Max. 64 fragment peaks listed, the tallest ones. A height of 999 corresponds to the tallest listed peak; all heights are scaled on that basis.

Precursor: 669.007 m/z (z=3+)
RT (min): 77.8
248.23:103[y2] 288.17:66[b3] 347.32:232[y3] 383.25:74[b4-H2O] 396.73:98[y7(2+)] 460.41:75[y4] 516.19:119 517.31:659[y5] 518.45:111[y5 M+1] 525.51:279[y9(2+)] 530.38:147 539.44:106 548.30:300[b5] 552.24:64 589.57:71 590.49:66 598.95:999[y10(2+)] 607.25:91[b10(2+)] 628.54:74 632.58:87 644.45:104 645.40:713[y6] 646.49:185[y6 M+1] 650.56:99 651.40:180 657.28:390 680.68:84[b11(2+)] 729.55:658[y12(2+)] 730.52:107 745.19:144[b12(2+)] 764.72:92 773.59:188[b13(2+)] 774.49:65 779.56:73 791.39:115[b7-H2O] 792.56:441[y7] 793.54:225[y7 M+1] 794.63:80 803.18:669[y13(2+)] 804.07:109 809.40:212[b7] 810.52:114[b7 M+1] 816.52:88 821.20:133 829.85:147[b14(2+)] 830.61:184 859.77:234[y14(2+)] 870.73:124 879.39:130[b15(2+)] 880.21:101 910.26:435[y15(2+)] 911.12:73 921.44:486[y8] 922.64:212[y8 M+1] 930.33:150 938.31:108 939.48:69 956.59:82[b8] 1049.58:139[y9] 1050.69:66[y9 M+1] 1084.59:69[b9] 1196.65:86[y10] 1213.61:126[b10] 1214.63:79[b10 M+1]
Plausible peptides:
  GETLFNFFQEFQGIVTK (0.99)
PTMs: none | Chemical formula: C95H137N21O27 | Explained intensity: 75% | Bonds covered: 13 of 16 | Precursor neutral mass: 2003.999 Da | Residues the ladder does not order: G1-E2, N6-F7, T16-K17

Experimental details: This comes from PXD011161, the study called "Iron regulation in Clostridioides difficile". Species of origin: Clostridioides difficile 050-P50-2011. Sample conditions: material: cells (cytoplasmic proteome); genotype: wild type; treatment: high iron; dose: 15 µM iron; time: exponential growth phase; medium: Clostridium difficile minimal medium (CDMM). Proteins were digested with trypsin. Peptides were fragmented with CID and the spectra were recorded on LTQ Orbitrap Elite. The fragment scans are low resolution (about ±0.5 m/z).